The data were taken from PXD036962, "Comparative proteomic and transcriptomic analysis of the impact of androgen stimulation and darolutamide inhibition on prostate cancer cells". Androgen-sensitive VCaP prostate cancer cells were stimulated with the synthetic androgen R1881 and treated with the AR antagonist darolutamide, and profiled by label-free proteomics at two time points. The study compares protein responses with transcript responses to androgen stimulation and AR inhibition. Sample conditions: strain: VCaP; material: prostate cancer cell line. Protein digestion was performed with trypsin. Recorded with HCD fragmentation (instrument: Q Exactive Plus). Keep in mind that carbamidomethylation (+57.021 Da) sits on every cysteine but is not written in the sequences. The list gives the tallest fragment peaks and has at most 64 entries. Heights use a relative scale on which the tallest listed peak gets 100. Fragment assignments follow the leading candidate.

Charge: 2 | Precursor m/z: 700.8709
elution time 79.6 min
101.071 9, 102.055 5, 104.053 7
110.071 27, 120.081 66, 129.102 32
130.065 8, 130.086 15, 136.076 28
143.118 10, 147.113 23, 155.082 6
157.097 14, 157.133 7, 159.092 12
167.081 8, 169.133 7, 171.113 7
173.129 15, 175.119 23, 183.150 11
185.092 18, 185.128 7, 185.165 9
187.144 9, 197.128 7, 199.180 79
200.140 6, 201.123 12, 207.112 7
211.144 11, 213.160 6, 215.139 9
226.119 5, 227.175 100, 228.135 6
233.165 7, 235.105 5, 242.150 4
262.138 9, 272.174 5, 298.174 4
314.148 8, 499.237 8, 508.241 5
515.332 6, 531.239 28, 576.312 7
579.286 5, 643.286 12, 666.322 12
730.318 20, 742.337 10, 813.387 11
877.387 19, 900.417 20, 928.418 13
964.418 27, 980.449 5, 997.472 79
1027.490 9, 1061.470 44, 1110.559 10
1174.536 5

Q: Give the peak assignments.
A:
- immonium M, 104.053
- immonium F, 120.081
- int PS-CO, 157.097
- int PS-H2O, 167.081
- y1+, 175.119
- int LP-CO, 183.150
- int PS, 185.092
- a2+, 199.180
- int SF-CO, 207.112
- int LP, 211.144
- b2+, 227.175
- int SF, 235.105
- int LPS, 298.174
- y9-CH4SO++, 499.237
- y9++, 531.239
- y5-CH4SO+, 579.286
- y5+, 643.286
- y6-CH4SO+, 666.322
- y6+, 730.318
- y7-CH4SO+, 813.387
- y7+, 877.387
- y8-CH4SO+, 900.417
- y8+, 964.418
- y9-CH4SO+, 997.472
- y9+, 1061.470
- y10-CH4SO+, 1110.559

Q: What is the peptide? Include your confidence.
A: ILLPSFSSFM[Oxidation]SR (almost certain, 99%)